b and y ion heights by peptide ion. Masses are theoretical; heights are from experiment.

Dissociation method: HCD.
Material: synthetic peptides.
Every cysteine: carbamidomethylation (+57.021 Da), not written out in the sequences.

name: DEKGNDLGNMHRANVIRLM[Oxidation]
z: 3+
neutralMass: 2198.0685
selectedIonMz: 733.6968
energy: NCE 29
masses: [166.05,245.08,430.19,494.79,544.24,628.84,659.26,685.86,714.37,770.91,828.43,885.45,913.96,978.01]
heights: [97,64,64,32,64,32,129,64,322,419,161,226,999,129]
label: ["y1","b2","b4","y8²⁺","b5","y10²⁺","b6","y11²⁺","y12²⁺","y13²⁺","y14²⁺","y15²⁺","y16²⁺","y17²⁺"]

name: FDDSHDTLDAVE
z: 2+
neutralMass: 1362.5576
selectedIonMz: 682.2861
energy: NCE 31
masses: [148.06,247.13,263.10,409.65,466.19,523.71,559.23,602.22,717.25,818.30,931.38,1046.41,1117.44,1216.51]
heights: [629,340,70,20,20,440,120,60,80,130,130,460,999,120]
label: ["y1","y2","b2","b7²⁺","b8²⁺","b9²⁺","b10²⁺","b5","b6","b7","b8","b9","b10","b11"]

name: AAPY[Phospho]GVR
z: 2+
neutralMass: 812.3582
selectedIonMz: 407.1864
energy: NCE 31
masses: [143.08,175.12,331.21,336.15,371.67,574.24,671.29]
heights: [60,60,50,999,30,130,240]
label: ["b2","y1","y3","y5²⁺","y6²⁺","y4","y5"]

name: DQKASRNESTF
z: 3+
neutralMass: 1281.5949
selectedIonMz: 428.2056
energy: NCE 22
masses: [166.09,244.09,267.13,372.19,400.70,443.22,456.21,465.23,508.74,520.26,559.27]
heights: [999,170,100,30,10,20,10,120,340,40,849]
label: ["y1","b2","y2","b3","b7²⁺","b4","y8²⁺","b8²⁺","b9²⁺","y9²⁺","b10²⁺"]

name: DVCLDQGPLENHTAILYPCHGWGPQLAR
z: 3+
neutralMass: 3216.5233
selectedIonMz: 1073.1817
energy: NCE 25
masses: [375.13,488.22,603.24,639.81,721.34,731.30,788.32,884.47,1046.02,1215.61,1244.12,1278.62,1365.66,1441.68]
heights: [714,143,285,999,428,143,143,285,285,428,714,856,285,143]
label: ["b3","b4","b5","y11²⁺","y12²⁺","b6","b7","y8","y18²⁺","y21²⁺","y22²⁺","y11","y24²⁺","y12"]

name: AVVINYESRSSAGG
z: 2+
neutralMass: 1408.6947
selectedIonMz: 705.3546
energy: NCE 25
masses: [133.06,171.11,204.10,270.18,291.13,378.16,383.27,497.31,514.23,516.78,534.26,560.29,570.77,603.81,620.30,621.30,639.33,660.37,667.84,750.34,789.41,913.40,1027.44,1032.55,1119.58,1140.53,1206.61,1239.60,1277.65]
heights: [50,519,110,969,40,50,220,80,40,60,70,40,160,30,160,210,30,70,50,390,30,420,999,80,50,549,110,220,20]
label: ["y2","b2","y3","b3","y4","y5","b4","b5","y10²⁺","b9²⁺","y6","b10²⁺","y11²⁺","b11²⁺","y12²⁺","y7","b12²⁺","b6","b13²⁺","y8","b7","y9","y10","b9","b10","y11","b11","y12","b12"]

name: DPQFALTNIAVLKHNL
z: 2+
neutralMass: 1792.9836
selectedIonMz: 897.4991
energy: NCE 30
masses: [132.10,213.09,246.14,341.15,383.20,488.21,511.30,559.25,624.38,653.90,672.34,723.45,727.43,773.38,791.46,794.49,831.95,839.99,887.43,907.57,1000.51,1021.62,1071.55,1122.66,1170.62,1235.75,1283.70,1306.78,1453.85,1581.91]
heights: [48,507,95,809,856,602,634,999,602,32,444,270,159,206,111,555,190,587,79,159,174,333,95,714,63,476,48,666,317,63]
label: ["y1","b2","y2","b3","y3","b4","y4","b5","y5","y12²⁺","b6","y6","y13²⁺","b7","y14²⁺","y7","b15²⁺","y15²⁺","b8","y8","b9","y9","b10","y10","b11","y11","b12","y12","y13","y14"]